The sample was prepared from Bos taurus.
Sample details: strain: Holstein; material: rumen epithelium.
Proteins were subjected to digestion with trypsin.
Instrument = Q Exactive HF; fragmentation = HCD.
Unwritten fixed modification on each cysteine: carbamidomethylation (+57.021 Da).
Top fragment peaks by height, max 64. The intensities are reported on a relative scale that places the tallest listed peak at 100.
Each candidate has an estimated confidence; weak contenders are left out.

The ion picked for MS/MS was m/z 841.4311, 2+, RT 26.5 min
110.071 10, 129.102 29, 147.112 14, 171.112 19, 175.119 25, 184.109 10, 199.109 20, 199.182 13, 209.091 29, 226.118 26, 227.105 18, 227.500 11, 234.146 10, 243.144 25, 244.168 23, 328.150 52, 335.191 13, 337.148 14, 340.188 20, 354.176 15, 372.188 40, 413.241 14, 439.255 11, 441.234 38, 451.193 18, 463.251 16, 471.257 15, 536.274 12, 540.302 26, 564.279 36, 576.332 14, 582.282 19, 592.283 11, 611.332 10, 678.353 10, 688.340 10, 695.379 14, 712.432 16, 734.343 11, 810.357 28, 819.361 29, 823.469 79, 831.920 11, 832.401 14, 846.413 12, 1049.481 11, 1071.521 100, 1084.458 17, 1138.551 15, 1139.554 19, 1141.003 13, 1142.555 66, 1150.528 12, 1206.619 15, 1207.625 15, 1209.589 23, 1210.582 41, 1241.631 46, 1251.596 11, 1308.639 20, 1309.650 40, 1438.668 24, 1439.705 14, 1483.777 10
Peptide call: TPEIVAPQSAHAAFDK (99%)
Molecular formula: C75H116N20O24
Calculated monoisotopic mass: 1680.8471 Da
Mass error: +0.3 ppm
Matched intensity: 37%
Bond coverage: 8 of 15
Protein: sphinganine-1-phosphate aldolase (SGPL1, A0A3Q1LM94)
Residues: 262-277
Precursor neutral mass: 1680.848 Da
Residues the ladder does not order: T1-P2, P7-Q8, S9-A10, H11-D15
Ion assignments:
1071.521	y10
1142.555	y11
328.150	b3
1241.631	y12
441.234	b4
129.102	y1-H2O
540.302	b5
340.188	int(PEI)
199.109	b2
171.112	a2
413.241	a4
147.112	y1
846.413	y8
536.274	y10^2
592.283	int(PQSAHA)
439.255	int(PEIV)
688.340	y6
110.071	immonium H
611.332	b6
1483.777	y14